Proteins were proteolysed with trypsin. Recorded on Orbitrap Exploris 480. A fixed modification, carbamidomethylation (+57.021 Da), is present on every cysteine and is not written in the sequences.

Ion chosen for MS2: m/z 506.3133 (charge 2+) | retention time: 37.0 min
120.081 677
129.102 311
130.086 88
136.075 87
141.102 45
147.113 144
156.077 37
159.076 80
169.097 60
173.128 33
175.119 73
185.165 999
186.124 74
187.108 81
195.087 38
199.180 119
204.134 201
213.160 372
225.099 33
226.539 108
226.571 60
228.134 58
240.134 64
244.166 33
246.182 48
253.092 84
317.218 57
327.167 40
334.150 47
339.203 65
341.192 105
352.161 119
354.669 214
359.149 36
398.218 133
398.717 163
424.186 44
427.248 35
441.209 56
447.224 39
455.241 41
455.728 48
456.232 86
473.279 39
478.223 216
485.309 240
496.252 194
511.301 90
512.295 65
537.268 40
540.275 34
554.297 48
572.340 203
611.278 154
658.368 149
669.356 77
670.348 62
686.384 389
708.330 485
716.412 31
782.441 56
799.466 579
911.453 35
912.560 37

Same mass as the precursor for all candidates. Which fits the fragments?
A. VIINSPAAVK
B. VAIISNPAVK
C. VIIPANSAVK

Candidate A, VIINSPAAVK. Series b and y, matched ions: 9 for A, 4 for B and 7 for C.

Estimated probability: 99%
Fragment annotation: 129.102 (y1-H2O); 130.086 (y1-NH3); 147.113 (y1); 185.165 (a2); 213.160 (b2); 240.134 (int. PAA); 246.182 (y2); 317.218 (y3); 327.167 (int. SPAA); 339.203 (int. PAAV); 485.309 (y5); 572.340 (y6); 669.356 (y7-NH3); 686.384 (y7); 782.441 (y8-NH3); 799.466 (y8); 912.560 (y9)